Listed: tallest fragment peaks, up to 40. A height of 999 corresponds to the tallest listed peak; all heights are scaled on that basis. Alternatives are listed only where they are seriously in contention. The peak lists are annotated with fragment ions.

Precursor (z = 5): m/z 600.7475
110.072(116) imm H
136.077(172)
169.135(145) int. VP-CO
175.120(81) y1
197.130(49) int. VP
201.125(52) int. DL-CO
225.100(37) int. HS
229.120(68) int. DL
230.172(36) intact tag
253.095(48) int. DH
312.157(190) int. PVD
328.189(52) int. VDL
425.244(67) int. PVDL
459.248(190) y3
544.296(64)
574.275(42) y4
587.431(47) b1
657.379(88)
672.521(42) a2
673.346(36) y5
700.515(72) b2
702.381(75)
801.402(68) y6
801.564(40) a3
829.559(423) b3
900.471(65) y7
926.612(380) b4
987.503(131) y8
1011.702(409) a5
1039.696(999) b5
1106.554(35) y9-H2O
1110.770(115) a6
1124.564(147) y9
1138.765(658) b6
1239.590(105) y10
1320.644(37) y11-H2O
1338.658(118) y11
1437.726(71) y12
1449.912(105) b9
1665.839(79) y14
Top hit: (+229.16)-K(+229.16)IEPLVPVDLVVDHSVQVDHFR, 0.99
Modifications: a TMT 6/10/11-plex tag on the N-terminus and a TMT 6/10/11-plex tag on K1
Formula: C132[13C]8H225N33[15N]2O37
Intensity explained: 93%
Cleavages seen: 19 of 21
Organism: Cupriavidus necator
Precursor neutral mass: 2998.701 Da

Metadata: The biological source of the sample is Cupriavidus necator H16. Experimental condition: strain: H16; material: cells. The enzyme used for digestion was trypsin. What were the spectra measured on? Q Exactive. Processing: isotope clusters collapsed and converted to charge 1; other peaks left as measured.